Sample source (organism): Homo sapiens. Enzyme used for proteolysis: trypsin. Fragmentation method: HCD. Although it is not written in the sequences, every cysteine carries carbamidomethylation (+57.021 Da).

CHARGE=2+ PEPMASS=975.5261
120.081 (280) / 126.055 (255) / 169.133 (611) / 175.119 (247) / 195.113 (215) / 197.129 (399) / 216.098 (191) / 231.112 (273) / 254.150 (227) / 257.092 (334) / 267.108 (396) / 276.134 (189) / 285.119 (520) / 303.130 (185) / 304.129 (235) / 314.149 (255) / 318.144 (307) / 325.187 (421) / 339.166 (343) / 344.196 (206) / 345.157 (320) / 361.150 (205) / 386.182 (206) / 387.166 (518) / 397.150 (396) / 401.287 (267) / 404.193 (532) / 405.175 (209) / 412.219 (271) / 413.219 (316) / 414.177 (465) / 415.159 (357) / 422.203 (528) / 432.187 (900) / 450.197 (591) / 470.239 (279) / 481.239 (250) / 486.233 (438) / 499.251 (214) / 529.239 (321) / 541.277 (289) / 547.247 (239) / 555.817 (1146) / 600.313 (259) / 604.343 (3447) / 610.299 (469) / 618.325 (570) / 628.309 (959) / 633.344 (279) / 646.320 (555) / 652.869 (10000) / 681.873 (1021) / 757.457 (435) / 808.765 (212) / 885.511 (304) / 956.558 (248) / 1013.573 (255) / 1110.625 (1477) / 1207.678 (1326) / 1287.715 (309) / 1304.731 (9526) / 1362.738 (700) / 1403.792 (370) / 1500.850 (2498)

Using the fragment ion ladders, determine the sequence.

Precursor m/z = 975.5261, charge = 2+, neutral mass = 1949.038 Da.

With water plus a proton (19.018) as the starting point, the y ladder from the C-terminus reads:
y1 175.119: +156.101 = R
y3 401.287: +226.168 = a mass that would fit L/I + L/I
y(n) 757.457: +356.170 = residues not identified by this step
y(n) 885.511: +128.054 = Q
y(n) 956.558: +71.047 = A
y(n) 1013.573: +57.015 = G
y(n) 1110.625: +97.052 = P
y(n) 1207.678: +97.053 = P
y(n) 1304.731: +97.053 = P
y(n) 1403.792: +99.061 = V
y(n) 1500.850: +97.058 = P
End of the y ladder to MH+: 449.19 = residues not identified by this step

b ladder, read from the N-terminal end, beginning with a proton (1.007):
b(n) 216.098: +215.091 = a gap (could be N + T, or Q + S, in either order)
b(n) 303.130: +87.032 = S
b(n) 450.197: +147.067 = F
b(n) 547.247: +97.050 = P
b(n) 646.320: +99.073 = V

Sequence with mass gaps: {215.091}SFPVPPPGAQ{356.170}{226.168}R.

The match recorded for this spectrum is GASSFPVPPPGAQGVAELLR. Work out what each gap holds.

The gap of 215.091 is GAS, calculated 215.091.
The gap of 356.170 is GVAE, calculated 356.170.
The gap of 226.168 is LL, calculated 226.168.
Whole peptide: calculated 1949.037 Da, measured 1949.038.

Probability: 99%
Peak annotations: 120.081 -> imm F, 169.133 -> int PV-CO, 175.119 -> y1, 195.113 -> int PP, 197.129 -> int PV, 216.098 -> b3, 285.119 -> b4-H2O, 303.130 -> b4, 344.196 -> int FPV, 401.287 -> y3, 422.203 -> a5, 432.187 -> b5-H2O, 450.197 -> b5, 529.239 -> b6-H2O, 547.247 -> b6, 555.817 -> y11 2+, 604.343 -> y12 2+, 618.325 -> a7, 628.309 -> b7-H2O, 646.320 -> b7, 652.869 -> y13 2+, 757.457 -> y7, 885.511 -> y8, 956.558 -> y9, 1013.573 -> y10, 1110.625 -> y11, 1207.678 -> y12, 1287.715 -> y13-NH3, 1304.731 -> y13, 1403.792 -> y14, 1500.850 -> y15